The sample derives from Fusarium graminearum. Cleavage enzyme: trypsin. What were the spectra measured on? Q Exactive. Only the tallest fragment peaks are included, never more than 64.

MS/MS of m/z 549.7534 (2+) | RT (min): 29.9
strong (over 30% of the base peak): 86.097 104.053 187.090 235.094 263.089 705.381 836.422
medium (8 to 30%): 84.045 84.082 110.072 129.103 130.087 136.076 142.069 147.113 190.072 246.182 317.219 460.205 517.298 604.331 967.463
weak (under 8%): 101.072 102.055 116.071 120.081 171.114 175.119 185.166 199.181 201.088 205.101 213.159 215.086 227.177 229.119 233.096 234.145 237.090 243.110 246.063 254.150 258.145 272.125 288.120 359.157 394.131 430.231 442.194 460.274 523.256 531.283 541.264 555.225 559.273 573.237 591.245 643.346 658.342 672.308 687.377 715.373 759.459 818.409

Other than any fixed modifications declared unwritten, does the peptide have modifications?
Yes, report methylation on E7.

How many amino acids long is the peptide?
Peptide length = 10 residues.

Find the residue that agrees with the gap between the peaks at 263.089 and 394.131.
The step is 131.042; methionine (M) has residue mass 131.040 and matches it.

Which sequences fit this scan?
MMMTSGE[+14.0157]AVK
Confidence in the match: 0.90
Also possible: nothing close

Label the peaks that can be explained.
84.082: immonium K-NH3, 104.053: immonium M, 129.103: y1-H2O, 130.087: y1-NH3, 147.113: y1, 171.114: AV internal, 201.088: GE[+14.0157] internal, 205.101: MT-CO internal, 215.086: MT-H2O internal, 233.096: MT internal, 235.094: a2, 246.182: y2, 263.089: b2, 272.125: GE[+14.0157]A internal, 288.120: SGE[+14.0157] internal, 317.219: y3, 359.157: SGE[+14.0157]A internal, 394.131: b3, 460.274: y4, 517.298: y5, 604.331: y6, 687.377: y7-H2O, 705.381: y7, 818.409: y8-H2O, 836.422: y8, 967.463: y9